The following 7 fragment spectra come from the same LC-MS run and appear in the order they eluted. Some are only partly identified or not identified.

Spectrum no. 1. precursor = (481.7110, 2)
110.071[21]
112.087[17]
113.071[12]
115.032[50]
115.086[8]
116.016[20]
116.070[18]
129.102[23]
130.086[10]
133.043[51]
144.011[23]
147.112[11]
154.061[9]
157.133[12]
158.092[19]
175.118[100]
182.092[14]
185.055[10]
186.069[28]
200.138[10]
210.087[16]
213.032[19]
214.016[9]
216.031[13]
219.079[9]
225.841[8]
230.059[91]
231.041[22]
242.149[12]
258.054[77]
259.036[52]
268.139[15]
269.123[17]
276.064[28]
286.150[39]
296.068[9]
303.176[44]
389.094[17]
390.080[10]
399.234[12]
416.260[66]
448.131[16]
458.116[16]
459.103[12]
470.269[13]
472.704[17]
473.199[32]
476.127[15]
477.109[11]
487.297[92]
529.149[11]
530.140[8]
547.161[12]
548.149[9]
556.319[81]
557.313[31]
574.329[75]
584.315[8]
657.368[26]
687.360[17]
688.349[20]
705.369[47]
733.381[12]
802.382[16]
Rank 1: C(cam)D(-h2o)MSALQR
Certainty: 0.85
Could also be: none
Peak labels: 112.087 (R-NH3 immonium); 133.043 (a1); 158.092 (y1-NH3); 175.118 (y1); 219.079 (int(MS)); 230.059 (a2); 242.149 (int(LQ)); 258.054 (b2); 286.150 (y2-NH3); 303.176 (y2); 389.094 (b3); 399.234 (y3-NH3); 416.260 (y3); 448.131 (a4); 458.116 (b4-H2O); 470.269 (y4-NH3); 472.704 (parent-H2O++); 473.199 (parent-NH3++); 476.127 (b4); 487.297 (y4); 529.149 (b5-H2O); 547.161 (b5); 556.319 (y5-H2O); 574.329 (y5); 687.360 (y6-H2O); 688.349 (y6-NH3); 705.369 (y6); 802.382 (y7)

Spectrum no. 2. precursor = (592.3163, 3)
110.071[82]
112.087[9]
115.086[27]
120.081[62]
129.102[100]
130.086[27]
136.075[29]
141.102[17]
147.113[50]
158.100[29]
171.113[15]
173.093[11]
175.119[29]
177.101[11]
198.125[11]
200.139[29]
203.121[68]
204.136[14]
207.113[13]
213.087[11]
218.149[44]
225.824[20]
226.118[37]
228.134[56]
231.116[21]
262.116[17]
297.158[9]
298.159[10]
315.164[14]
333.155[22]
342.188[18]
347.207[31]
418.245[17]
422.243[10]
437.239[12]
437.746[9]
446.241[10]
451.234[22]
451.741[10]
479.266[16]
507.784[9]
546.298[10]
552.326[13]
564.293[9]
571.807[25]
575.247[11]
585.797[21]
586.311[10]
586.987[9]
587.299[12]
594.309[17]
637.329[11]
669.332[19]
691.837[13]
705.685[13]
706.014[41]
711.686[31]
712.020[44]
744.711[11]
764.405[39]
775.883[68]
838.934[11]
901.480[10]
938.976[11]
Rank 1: RGQPLPDHLQMAVQGK
Certainty: 0.99
Could also be: none
Peak labels: 110.071 (H immonium); 112.087 (R-NH3 immonium); 129.102 (y1-H2O); 130.086 (y1-NH3); 147.113 (y1); 204.136 (y2); 315.164 (y3-NH3); 342.188 (b3); 437.746 (y8++); 451.234 (b8++); 507.784 (b9++); 552.326 (b5); 571.807 (b10++); 586.311 (parent-H2O+++); 637.329 (b11++); 764.405 (b7)

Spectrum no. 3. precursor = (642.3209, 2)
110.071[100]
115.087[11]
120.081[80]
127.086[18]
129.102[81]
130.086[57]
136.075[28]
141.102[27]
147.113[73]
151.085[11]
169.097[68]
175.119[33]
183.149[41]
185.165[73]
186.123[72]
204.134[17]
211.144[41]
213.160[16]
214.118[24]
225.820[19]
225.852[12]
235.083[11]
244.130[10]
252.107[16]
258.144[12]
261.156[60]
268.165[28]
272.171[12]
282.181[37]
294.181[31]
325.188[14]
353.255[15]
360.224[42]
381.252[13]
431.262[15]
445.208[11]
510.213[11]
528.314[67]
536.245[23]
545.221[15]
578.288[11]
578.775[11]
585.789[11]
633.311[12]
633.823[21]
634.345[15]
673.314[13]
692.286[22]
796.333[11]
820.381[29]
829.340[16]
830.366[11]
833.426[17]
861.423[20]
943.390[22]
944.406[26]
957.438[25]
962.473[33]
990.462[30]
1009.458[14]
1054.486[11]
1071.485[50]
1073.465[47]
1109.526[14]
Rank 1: LVNHFVEEFK, carrying a sodium ion in place of a proton (+21.982 Da) at an undetermined site
Certainty: 0.90
Could also be: none
Peak labels: 110.071 (H immonium); 120.081 (F immonium); 129.102 (y1-H2O); 130.086 (y1-NH3); 147.113 (y1); 185.165 (a2); 213.160 (b2); 294.181 (y2); 536.245 (y8++); 633.311 (parent-H2O++); 673.314 (y5); 820.381 (y6); 833.426 (a7); 861.423 (b7); 957.438 (y7); 962.473 (a8); 990.462 (b8); 1071.485 (y8)

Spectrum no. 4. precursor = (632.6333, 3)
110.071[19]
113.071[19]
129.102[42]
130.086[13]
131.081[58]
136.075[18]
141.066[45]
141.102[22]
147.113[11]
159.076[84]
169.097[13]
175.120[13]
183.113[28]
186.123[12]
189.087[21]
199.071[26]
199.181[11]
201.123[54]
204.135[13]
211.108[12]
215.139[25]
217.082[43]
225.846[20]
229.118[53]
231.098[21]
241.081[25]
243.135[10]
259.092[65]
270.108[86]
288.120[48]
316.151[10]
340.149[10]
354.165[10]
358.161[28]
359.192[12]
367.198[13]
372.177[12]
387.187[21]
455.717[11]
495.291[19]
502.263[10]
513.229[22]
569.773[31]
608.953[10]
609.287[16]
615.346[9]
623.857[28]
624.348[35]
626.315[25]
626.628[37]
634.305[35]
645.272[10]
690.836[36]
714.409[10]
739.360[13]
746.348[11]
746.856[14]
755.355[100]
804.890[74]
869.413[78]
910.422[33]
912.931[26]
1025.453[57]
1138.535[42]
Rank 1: ASEVEEILDGNDEK(cam)YK
Certainty: 0.40
Could also be: ASEVEEILDGNDEKYK(cam) [0.10]
Positional isomers that this scan does not fully resolve.
Peak labels for the first candidate: 129.102 (y1-H2O); 130.086 (y1-NH3); 131.081 (a2); 136.075 (Y immonium); 141.066 (b2-H2O); 147.113 (y1); 159.076 (b2); 189.087 (int(SE-CO)); 199.071 (int(SE-H2O)); 201.123 (int(EV-CO)); 211.108 (int(EV-H2O)); 215.139 (int(EI-CO)); 217.082 (int(SE)); 229.118 (int(EV)); 231.098 (int(EE-CO)); 241.081 (int(EE-H2O)); 243.135 (int(EI)); 259.092 (int(EE)); 270.108 (b3-H2O); 288.120 (b3); 316.151 (int(SEV)); 340.149 (int(EVE-H2O)); 354.165 (int(EEI-H2O)); 358.161 (int(EVE)); 359.192 (a4); 372.177 (int(EEI)); 387.187 (b4); 455.717 (y7++); 495.291 (y3); 513.229 (y8++); 569.773 (y9++); 608.953 (y15+++); 609.287 (y15+++ M+1); 626.315 (y10++); 626.628 (parent-H2O+++); 645.272 (b6); 690.836 (y11++); 739.360 (y5); 746.348 (y12-H2O++); 746.856 (y12-H2O++ M+1); 755.355 (y12++); 804.890 (y13++); 869.413 (y14++); 910.422 (y7); 912.931 (y15++); 1025.453 (y8); 1138.535 (y9)

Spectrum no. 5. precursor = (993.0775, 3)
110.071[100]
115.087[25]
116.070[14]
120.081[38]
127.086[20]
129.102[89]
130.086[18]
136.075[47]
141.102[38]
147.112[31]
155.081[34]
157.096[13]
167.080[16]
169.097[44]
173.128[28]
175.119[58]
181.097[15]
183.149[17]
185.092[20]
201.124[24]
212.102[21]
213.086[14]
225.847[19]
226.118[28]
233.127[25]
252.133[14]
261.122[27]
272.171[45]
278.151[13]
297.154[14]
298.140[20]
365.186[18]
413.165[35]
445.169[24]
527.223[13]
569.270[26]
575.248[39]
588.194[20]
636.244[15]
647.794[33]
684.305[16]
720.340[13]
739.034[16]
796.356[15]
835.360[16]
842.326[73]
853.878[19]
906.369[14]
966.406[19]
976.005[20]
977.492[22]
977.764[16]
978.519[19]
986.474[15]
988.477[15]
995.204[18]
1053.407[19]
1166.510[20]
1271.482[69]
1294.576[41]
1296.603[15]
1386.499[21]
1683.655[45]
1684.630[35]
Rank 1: MEKGEPYMSIQPAEDPD(-h2o)DYDDGFSMK
Certainty: 0.30
Could also be: MEKGEPYMSIQPAEDPDD(-h2o)YDDGFSMK [0.30]; MEKGEPYMSIQPAEDPDDYD(-h2o)DGFSMK [0.30]
Positional isomers that this scan does not fully resolve.
Peak labels for the first candidate: 120.081 (F immonium); 129.102 (y1-H2O); 130.086 (y1-NH3); 136.075 (Y immonium); 147.112 (y1); 261.122 (y2-NH3); 278.151 (y2); 297.154 (int(QPA)); 298.140 (int(PAE)); 365.186 (y3); 413.165 (int(PAED)); 527.223 (b9++); 569.270 (y5); 575.248 (b5); 588.194 (int(PD(-h2o)DYD)); 636.244 (y11++); 647.794 (b11++); 684.305 (y6); 720.340 (int(PYMSIQ)); 796.356 (b14++); 835.360 (b7); 842.326 (y15++); 853.878 (b15++); 906.369 (y16++); 966.406 (b8); 1166.510 (b10); 1271.482 (y11); 1294.576 (b11); 1386.499 (y12); 1683.655 (y15)

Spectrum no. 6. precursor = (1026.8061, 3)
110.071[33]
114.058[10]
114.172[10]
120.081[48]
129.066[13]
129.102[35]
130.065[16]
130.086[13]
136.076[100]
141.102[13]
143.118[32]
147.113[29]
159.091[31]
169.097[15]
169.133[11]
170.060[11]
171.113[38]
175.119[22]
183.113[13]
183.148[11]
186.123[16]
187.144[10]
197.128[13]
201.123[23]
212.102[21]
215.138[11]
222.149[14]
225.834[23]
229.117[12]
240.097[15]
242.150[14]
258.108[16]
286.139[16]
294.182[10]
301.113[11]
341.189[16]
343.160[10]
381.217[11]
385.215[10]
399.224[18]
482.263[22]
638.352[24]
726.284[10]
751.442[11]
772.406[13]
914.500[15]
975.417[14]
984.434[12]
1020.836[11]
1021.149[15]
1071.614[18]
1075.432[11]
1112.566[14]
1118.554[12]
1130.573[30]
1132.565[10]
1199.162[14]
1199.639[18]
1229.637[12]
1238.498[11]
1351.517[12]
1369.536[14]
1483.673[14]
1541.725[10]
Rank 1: unidentified

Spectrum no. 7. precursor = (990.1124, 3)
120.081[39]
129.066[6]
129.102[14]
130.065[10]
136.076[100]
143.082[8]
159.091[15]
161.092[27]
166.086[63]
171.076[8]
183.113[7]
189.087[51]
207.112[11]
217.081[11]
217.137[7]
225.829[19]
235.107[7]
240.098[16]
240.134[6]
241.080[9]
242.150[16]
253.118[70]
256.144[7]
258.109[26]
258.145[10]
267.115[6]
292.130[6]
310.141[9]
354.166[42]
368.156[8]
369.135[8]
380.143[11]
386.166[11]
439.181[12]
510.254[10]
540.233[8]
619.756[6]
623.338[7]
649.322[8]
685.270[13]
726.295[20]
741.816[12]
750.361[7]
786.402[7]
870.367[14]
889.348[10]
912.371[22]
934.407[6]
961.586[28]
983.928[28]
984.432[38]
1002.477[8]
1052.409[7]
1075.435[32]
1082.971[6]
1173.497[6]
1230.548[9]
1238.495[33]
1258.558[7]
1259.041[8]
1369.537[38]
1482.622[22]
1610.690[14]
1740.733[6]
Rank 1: WPPDETGEYYMLQEQVSEYLGVTSF
Certainty: 0.99
Could also be: none
Peak labels: 120.081 (F immonium); 136.076 (Y immonium); 159.091 (W immonium); 161.092 (int(TS-CO)); 166.086 (y1); 171.076 (int(TS-H2O)); 189.087 (int(TS)); 217.081 (int(SE)); 235.107 (y2-H2O); 240.098 (int(QE-H2O)); 240.134 (int(GVT-H2O)); 242.150 (int(LQ)); 253.118 (y2); 256.144 (a2); 258.109 (int(QE)); 258.145 (int(GVT)); 310.141 (int(PPD)); 354.166 (y3); 368.156 (int(QEQ-H2O)); 380.143 (int(SEY)); 386.166 (int(QEQ)); 439.181 (int(PPDE)); 510.254 (y5); 540.233 (int(PPDET)); 623.338 (y6); 786.402 (y7); 912.371 (b8); 984.432 (parent-NH3+++); 1002.477 (y9); 1075.435 (b9); 1238.495 (b10); 1369.537 (b11); 1482.622 (b12); 1610.690 (b13)

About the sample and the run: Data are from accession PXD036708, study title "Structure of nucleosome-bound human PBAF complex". Sample species: Homo sapiens. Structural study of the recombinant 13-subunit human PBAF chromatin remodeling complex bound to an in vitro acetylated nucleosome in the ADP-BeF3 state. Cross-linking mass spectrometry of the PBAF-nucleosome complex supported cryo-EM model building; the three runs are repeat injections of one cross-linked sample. Sample conditions: strain: Expi293F; material: purified recombinant PBAF complex bound to acetylated nucleosome; treatment: DSS cross-linking with ADP-BeF3. The peptides result from digestion with trypsin. How were the spectra acquired? On Q Exactive, using HCD.